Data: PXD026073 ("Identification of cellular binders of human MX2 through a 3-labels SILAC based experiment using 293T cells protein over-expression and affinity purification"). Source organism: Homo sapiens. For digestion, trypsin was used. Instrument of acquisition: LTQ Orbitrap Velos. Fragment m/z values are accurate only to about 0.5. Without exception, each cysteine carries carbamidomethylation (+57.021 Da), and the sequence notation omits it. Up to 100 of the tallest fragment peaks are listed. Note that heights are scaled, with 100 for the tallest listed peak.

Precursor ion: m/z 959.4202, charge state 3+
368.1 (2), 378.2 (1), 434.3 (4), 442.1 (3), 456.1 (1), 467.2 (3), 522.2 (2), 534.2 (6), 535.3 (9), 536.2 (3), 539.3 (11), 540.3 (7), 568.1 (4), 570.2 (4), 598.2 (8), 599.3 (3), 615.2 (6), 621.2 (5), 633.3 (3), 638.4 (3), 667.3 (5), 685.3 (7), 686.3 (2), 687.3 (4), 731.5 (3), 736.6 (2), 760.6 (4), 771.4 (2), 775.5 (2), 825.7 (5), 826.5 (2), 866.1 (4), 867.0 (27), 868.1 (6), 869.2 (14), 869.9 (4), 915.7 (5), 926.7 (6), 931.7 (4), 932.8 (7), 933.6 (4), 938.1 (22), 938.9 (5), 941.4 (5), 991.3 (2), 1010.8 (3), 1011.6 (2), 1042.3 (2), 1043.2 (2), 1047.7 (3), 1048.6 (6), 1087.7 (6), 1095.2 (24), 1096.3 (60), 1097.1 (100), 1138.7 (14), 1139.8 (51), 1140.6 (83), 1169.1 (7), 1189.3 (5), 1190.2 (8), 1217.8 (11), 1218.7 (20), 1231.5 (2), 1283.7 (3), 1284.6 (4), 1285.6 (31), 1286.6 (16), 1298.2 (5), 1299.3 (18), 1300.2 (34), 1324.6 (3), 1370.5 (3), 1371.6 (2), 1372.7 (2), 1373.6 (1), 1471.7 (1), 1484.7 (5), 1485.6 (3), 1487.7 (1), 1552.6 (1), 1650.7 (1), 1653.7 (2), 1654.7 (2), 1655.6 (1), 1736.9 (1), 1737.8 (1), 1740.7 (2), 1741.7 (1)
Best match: M[Oxidation]MYGVSPWGDSPIDFEDSAHVPCPR[Label:13C(6)15N(4)]
Posterior probability: 50%
Next best: MM[Oxidation]YGVSPWGDSPIDFEDSAHVPCPR[Label:13C(6)15N(4)], probability 45%
Same sequence; the site is what is uncertain.
Protein match: Acetyl-CoA carboxylase 1 (ACACA, Q13085)
Fragment annotation (first sequence):
539.3: y4
638.4: y5
467.2: y8^2
825.7: y14^2
869.2: y15^2
926.7: y16^2
1096.3: y19^2
1139.8: y20^2
1299.3: y23^2
867.0: y23^3
598.2: b5
685.3: b6
1298.2: b23^2
667.3: b6-H2O
570.2: a5
1217.8: y22^2 or b22^2
599.3: b5 iso1
686.3: b6 iso1